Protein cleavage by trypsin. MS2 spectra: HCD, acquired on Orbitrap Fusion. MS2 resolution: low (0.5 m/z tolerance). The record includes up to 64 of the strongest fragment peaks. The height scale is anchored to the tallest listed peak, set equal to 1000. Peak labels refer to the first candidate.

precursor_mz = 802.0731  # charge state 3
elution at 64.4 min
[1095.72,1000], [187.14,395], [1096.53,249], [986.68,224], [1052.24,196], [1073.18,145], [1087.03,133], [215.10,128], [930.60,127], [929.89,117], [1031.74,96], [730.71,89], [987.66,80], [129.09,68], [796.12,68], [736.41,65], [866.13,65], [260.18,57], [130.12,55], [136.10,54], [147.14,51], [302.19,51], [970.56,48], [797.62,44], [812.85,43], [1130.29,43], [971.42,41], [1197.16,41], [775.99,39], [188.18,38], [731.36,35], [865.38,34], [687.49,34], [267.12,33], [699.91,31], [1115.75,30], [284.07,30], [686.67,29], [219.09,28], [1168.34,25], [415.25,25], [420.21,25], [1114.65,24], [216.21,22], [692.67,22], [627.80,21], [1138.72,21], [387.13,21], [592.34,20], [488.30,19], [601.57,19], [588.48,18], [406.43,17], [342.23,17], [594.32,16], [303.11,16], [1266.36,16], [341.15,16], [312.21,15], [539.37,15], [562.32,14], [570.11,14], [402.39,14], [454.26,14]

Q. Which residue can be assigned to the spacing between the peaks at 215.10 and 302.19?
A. Spacing 87.09 -> serine (S), residue mass 87.03.

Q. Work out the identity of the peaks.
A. 129.09 (y1-18); 147.14 (y1); 187.14 (a2); 215.10 (b2); 260.18 (y2); 284.07 (b3-18); 302.19 (b3); 415.25 (b4-18); 730.71 (y18(3+)); 736.41 (y12(2+)); 796.12 (prec-18(3+)); 865.38 (y14(2+)); 929.89 (y15(2+)); 986.68 (y16(2+)); 1052.24 (y17(2+)); 1073.18 (b18(2+)); 1087.03 (y18-17(2+) or y18-18(2+)); 1095.72 (y18(2+))

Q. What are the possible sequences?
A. TLSMIEEEIRAAQEREEELK - near certain, 99%

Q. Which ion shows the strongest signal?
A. That's y18(2+) at m/z 1095.72, in other words the last 18 residues (SMIEEEIRAAQEREEELK), charge 2+.